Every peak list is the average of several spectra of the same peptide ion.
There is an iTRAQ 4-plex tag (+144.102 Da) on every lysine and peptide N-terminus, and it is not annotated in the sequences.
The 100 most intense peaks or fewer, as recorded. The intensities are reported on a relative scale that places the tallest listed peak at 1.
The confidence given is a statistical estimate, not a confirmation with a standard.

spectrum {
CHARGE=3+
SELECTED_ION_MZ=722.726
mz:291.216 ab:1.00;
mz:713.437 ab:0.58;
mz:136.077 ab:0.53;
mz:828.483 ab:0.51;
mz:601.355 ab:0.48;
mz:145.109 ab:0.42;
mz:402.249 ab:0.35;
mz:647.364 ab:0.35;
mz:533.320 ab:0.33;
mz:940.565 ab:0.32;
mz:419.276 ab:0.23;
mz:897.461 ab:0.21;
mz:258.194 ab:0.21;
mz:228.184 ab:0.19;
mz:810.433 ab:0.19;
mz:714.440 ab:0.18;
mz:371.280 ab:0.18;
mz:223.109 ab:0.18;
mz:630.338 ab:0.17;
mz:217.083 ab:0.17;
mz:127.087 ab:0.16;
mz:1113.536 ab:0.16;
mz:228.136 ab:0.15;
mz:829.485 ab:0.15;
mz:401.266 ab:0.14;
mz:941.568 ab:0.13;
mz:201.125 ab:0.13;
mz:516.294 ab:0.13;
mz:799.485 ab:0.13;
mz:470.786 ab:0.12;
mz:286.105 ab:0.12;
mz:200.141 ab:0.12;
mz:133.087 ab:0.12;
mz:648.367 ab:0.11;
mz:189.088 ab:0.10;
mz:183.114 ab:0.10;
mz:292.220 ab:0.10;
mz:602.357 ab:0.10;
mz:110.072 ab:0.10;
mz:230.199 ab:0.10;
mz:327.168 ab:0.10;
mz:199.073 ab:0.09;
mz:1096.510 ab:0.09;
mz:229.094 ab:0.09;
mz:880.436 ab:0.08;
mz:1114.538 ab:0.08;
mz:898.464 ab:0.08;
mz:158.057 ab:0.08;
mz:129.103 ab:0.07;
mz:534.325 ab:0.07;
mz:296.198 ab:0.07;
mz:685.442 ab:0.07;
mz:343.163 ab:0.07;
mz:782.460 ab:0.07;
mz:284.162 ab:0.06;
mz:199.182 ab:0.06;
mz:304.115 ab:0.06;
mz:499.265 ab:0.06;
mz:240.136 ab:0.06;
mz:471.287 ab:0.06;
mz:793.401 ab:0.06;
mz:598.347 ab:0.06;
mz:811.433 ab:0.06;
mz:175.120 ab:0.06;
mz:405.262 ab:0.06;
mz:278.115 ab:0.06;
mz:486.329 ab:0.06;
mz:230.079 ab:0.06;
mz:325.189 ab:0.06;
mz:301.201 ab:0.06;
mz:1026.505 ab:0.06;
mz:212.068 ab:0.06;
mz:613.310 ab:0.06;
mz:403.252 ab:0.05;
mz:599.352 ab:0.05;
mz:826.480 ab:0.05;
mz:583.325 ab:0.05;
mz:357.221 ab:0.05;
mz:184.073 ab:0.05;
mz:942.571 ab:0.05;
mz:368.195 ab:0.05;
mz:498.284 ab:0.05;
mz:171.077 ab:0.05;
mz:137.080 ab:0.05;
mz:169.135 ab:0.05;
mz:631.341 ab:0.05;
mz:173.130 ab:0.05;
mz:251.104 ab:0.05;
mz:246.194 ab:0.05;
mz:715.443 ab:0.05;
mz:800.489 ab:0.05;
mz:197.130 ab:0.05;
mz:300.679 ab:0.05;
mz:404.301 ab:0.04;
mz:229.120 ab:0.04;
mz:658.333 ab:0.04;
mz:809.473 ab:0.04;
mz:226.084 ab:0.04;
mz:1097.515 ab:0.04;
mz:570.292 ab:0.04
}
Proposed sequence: LLNDLNLLSESYNNQK
How sure: firm, 99%
Modifications: only the fixed ones; Molecular formula: C89[13C]6H156N24[15N]2O31; Monoisotopic mass: 2165.1572 Da; Residues the ladder does not order: N3-L5, N6-L7
What each peak is: 136.077 (imm Y), 137.080 (imm Y 13C), 145.109 (cleaved tag), 173.130 (internal-LS-CO), 183.114 (internal-LS-H2O), 189.088 (internal-SE-CO), 199.073 (internal-SE-H2O), 200.141 (internal-LN-CO), 201.125 (internal-LS), 217.083 (internal-SE), 223.109 (internal-SY-CO), 228.136 (internal-LN), 229.094 (internal-NN), 229.120 (internal-DL), 230.079 (internal-ND), 230.199 (a1+), 251.104 (internal-SY), 258.194 (b1+), 278.115 (internal-YN), 286.105 (internal-SES-H2O), 291.216 (y1+), 292.220 (y1+ 13C), 304.115 (internal-SES), 343.163 (internal-LND), 371.280 (b2+), 401.266 (y2-H2O+), 402.249 (y2-NH3+), 403.252 (y2-NH3+ 13C), 419.276 (y2+), 516.294 (y3-NH3+), 533.320 (y3+), 534.325 (y3+ 13C), 583.325 (b4-NH3+), 630.338 (y4-NH3+), 631.341 (y4-NH3+ 13C), 647.364 (y4+), 648.367 (y4+ 13C), 685.442 (a5+), 713.437 (b5+), 714.440 (b5+ 13C), 715.443 (b5+ 13C2), 793.401 (y5-NH3+), 809.473 (b6-H2O+), 810.433 (y5+), 811.433 (y5+ 13C), 880.436 (y6-NH3+), 897.461 (y6+), 898.464 (y6+ 13C), 940.565 (b7+), 941.568 (b7+ 13C), 942.571 (b7+ 13C2), 1026.505 (y7+), 1096.510 (y8-NH3+), 1097.515 (y8-NH3+ 13C), 1113.536 (y8+), 1114.538 (y8+ 13C)

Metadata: The sample is from Plasmodium falciparum. The data were collected using HCD fragmentation.